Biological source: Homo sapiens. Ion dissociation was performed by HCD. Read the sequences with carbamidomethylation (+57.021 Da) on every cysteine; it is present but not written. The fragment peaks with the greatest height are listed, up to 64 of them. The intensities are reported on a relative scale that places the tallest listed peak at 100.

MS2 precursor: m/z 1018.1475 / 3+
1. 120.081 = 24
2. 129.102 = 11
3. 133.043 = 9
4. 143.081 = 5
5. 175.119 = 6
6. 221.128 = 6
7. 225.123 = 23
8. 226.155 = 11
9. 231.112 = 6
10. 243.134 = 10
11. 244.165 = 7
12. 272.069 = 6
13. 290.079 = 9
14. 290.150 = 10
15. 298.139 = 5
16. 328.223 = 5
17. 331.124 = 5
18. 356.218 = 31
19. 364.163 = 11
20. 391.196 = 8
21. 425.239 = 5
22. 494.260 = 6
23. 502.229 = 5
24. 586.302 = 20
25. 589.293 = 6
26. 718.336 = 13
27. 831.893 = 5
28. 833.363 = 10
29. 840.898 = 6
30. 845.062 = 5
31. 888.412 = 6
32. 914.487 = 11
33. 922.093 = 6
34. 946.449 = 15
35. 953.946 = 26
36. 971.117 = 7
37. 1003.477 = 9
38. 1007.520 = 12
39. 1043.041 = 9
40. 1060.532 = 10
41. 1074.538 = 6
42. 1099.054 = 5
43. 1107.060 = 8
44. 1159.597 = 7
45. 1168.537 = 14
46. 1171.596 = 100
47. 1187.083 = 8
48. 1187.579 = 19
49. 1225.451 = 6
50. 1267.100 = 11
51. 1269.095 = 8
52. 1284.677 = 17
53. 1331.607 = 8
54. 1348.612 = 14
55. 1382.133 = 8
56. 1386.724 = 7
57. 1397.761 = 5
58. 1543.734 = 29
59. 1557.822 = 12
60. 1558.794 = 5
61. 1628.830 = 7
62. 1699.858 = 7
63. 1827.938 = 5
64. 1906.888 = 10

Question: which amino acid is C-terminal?
The residue is glycine (G).

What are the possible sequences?
1) AAFTECCQAADKAACLLPKLDELRDEG, 0.99

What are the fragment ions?
589.293 y5, 718.336 y6 +E, 833.363 y7 +D, 946.449 y8 +L, 1074.538 y9 +K, 1171.596 y10 +P, 586.302 y10^2+, 1284.677 y11 +L, 1397.761 y12 +L, 1557.822 y13 +C, 1628.830 y14 +A, 1699.858 y15 +A, 1827.938 y16 +K, 914.487 y16^2+, 1007.520 y18^2+ +AD, 1043.041 y19^2+ +A, 1107.060 y20^2+ +Q, 1187.083 y21^2+ +C, 1267.100 y22^2+ +C, 1331.607 y23^2+ +E, 1382.133 y24^2+ +T, 143.081 b2 +AA, 290.150 b3 +F, 391.196 b4 +T, 1225.451 b11, 502.229 b5-H2O, 225.123 int. EL-H2O, 226.155 int. PK, 243.134 int. EL, 272.069 int. EC-H2O, 290.079 int. EC, 120.081 Imm-F, 133.043 Imm-C(cam), 1187.579 y21^2+ isotope

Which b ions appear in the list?
b2, b3, b4 and b11.